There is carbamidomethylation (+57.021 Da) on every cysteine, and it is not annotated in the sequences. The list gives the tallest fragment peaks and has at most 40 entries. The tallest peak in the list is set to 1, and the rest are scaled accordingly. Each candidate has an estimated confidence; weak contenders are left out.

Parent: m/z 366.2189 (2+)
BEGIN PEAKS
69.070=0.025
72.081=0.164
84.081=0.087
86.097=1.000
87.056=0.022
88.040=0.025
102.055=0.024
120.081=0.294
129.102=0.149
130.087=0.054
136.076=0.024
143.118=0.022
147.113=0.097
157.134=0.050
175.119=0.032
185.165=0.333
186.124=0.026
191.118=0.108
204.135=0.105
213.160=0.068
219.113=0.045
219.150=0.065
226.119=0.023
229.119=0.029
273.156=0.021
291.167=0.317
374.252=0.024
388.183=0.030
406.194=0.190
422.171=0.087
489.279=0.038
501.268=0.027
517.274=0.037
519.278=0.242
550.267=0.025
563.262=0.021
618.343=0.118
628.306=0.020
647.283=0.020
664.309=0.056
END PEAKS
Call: IVN[Deamidated]ISGK - 0.98
Calculated monoisotopic mass: 730.4225 Da; Share of listed intensity explained: 68%; Backbone bonds with an ion: 5 of 6; Observed mass: 730.423 Da; Order not shown by the fragments: N3-I4
Peak labels: {"147.113": "y1", "204.135": "y2", "291.167": "y3", "519.278": "y5", "618.343": "y6", "213.160": "b2", "129.102": "y1-H2O", "130.087": "y1-NH3", "186.124": "y2-H2O", "273.156": "y3-H2O", "501.268": "y5-H2O", "185.165": "a2", "229.119": "N[Deamidated]I internal", "72.081": "imm(V)", "84.081": "imm(K-NH3)", "86.097": "imm(L/I)"}

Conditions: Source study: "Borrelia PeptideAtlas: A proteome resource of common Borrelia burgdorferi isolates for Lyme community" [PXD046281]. The sample material stems from Borreliella burgdorferi. Sample conditions: run type: fraction series; strain: B31-5A4; extract: total proteome, high pH reversed-phase fractionation; fraction: fraction 9.